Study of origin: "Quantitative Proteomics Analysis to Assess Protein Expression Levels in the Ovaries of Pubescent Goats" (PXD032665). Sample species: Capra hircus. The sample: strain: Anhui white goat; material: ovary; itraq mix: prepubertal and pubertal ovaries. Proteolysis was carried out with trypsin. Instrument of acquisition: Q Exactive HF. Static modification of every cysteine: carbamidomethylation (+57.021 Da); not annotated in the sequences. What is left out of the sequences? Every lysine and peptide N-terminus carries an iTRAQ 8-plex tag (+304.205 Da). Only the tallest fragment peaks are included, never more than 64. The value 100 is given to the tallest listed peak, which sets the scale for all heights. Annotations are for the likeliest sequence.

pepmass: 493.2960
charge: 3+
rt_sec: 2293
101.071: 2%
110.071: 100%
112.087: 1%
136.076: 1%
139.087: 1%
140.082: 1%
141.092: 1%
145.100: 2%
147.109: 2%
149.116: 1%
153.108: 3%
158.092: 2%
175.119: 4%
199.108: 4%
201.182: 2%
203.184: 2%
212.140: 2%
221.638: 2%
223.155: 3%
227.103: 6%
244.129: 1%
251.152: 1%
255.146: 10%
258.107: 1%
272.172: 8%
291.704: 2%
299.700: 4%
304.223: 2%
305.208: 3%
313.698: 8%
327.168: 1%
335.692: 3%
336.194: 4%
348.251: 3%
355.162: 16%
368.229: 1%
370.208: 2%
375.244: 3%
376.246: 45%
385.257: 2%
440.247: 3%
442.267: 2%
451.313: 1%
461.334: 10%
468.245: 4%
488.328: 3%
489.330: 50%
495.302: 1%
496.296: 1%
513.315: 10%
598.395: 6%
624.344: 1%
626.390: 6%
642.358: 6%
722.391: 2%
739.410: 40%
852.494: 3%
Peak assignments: 175.119 y1 +R; 272.172 y2 +P; 385.257 y3 +L; 513.315 y4 +Q; 642.358 y5 +E; 739.410 y6 +P; 370.208 y6^2; 852.494 y7 +I; 376.246 b1 +A; 489.330 b2 +L; 626.390 b3 +H; 313.698 b3^2; 158.092 y1-NH3; 255.146 y2-NH3; 368.229 y3-NH3; 495.302 y4-H2O; 624.344 y5-H2O; 722.391 y6-NH3; 348.251 a1; 461.334 a2; 598.395 a3; 199.108 internal-PE-CO; 223.155 internal-LH-CO; 227.103 internal-PE; 251.152 internal-LH; 258.107 internal-EQ; 355.162 internal-PEQ; 468.245 internal-IPEQ; 101.071 immonium Q; 110.071 immonium H; 112.087 immonium R-NH3
Candidate sequences:
1. ALHIPEQLPR (prob. 99%)
PTMs: only the fixed ones
Formula: C60[13C]7H112N19[15N]O17
Calculated monoisotopic mass: 1476.8720 Da
Precursor error: -3.9 ppm
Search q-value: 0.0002
Neutral mass: 1476.866 Da